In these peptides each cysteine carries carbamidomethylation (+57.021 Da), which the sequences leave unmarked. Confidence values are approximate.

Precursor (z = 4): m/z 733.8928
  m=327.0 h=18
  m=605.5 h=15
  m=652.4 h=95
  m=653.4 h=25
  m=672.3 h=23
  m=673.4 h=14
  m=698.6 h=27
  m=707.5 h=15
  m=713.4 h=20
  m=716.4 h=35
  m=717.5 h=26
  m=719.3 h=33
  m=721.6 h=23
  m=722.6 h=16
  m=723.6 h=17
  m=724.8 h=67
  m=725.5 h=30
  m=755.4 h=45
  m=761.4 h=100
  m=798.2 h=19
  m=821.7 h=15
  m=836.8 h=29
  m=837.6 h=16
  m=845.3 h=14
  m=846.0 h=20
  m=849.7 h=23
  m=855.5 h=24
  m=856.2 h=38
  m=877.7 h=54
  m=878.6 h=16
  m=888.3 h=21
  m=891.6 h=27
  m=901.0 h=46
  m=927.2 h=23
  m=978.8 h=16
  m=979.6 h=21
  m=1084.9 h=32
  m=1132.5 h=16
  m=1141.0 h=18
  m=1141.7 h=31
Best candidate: ERPPAPLPGEDANKPALPTTDIPSVPPR (confidence 60%)
Observed mass: 2931.542 Da
Peak identities: 761.4 = b7 or b22(3+), 652.4 = y6, 724.8 = y21(3+), 877.7 = b17(2+), 1084.9 = b21(2+), 653.4 = y6 isotope, 327.0 = y6(2+), 1141.0 = b22(2+), 723.6 = b21(3+)

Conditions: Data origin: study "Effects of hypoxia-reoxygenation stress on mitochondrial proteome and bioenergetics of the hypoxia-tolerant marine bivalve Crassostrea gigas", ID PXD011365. The sample is from Magallana gigas. The sample: material: gill mitochondria; extract: phosphoprotein-enriched mitochondrial proteins. The protease here was trypsin. Fragment tolerance: 0.5 m/z.